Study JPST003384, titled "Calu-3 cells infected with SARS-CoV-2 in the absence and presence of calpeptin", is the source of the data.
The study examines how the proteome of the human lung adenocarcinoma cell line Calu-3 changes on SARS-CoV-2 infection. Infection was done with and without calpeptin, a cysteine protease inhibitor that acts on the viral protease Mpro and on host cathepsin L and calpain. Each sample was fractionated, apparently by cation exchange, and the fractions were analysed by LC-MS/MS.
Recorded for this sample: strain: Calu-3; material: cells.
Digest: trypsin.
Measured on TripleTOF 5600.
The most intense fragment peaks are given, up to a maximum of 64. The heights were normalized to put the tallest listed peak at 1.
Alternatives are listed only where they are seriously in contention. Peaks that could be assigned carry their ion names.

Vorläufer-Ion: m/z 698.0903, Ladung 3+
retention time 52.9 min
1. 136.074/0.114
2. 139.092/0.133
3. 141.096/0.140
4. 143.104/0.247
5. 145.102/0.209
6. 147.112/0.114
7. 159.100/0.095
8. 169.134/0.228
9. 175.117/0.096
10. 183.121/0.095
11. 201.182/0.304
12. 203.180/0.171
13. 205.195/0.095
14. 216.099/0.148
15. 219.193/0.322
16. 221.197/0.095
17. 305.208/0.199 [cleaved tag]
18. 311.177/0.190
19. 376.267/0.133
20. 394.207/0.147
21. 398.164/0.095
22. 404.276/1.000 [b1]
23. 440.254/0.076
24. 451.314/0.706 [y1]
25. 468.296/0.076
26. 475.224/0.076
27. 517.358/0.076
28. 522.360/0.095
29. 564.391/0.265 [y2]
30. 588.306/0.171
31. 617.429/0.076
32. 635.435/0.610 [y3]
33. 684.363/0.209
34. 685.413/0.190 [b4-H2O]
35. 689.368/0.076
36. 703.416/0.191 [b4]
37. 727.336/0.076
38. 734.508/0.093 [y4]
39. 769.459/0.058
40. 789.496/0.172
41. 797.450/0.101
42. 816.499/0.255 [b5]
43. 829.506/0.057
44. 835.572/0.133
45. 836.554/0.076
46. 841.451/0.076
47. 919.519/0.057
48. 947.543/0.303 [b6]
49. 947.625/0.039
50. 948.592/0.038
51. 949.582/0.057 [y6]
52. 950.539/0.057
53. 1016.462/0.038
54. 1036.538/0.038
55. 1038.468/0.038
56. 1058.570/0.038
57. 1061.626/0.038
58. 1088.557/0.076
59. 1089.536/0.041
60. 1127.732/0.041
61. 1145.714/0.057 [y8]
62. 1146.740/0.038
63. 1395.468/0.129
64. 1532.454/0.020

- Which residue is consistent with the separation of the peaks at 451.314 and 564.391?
  Difference 113.077, in line with leucine or isoleucine (L/I) (residue mass 113.084).

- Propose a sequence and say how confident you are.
  (itraq8)-VPTTLMPVNTVALK(itraq8) (0.99)